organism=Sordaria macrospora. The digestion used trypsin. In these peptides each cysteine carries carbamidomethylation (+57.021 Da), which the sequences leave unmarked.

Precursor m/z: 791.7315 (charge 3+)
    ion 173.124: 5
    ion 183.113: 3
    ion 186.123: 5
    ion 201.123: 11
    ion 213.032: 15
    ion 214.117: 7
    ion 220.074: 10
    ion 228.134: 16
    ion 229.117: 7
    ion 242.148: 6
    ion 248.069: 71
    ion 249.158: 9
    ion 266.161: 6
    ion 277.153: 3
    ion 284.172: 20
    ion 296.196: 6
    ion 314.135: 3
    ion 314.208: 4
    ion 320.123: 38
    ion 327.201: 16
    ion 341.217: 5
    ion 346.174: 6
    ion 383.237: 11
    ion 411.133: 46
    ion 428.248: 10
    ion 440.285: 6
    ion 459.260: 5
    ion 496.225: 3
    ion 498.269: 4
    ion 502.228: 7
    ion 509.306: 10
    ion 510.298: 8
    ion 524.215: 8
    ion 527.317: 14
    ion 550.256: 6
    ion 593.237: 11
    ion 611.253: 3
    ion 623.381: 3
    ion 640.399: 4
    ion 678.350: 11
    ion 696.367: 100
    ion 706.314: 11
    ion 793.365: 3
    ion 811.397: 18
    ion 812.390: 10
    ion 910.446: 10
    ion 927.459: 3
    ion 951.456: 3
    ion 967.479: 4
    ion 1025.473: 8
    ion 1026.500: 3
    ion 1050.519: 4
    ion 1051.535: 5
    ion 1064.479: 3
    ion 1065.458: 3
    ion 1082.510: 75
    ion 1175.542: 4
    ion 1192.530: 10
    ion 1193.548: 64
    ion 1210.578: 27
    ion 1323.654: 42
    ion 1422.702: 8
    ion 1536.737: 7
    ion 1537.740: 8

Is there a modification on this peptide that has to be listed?
No reportable modification.

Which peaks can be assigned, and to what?
y6 696.37; y10 1082.51; b2 248.07; y11-NH3 1193.55; b3 411.13; y12 1323.65; y11 1210.58; y2 284.17; y7 811.40; internal-LN 228.13; internal-LNV 327.20; internal-IS 201.12; y3 383.24; y6-H2O 678.35; b5-H2O 593.24; b6-H2O 706.31; a2 220.07; y8 910.45; internal-SILN 428.25; internal-YI-CO 249.16; y14 isotope 1537.74; y13 1422.70; y9 1025.47; b4 524.22; internal-NV 214.12; y14 1536.74; internal-ILNV 440.29; y2-H2O 266.16; internal-IQ 242.15; internal-ISI-H2O 296.20; internal-NV-CO 186.12; internal-ILN 341.22; b9 1050.52; internal-ISI 314.21; y4 498.27; internal-IS-H2O 183.11; internal-YI 277.15; b5 611.25; internal-DPT 314.14; a4 496.23; b8 951.46

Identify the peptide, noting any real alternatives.
1) SCYISILNVIQGDVDPTDVHK	0.99

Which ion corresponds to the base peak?
The peak at m/z 696.367 comes from y6, that is, the last 6 residues (PTDVHK), charge 1+.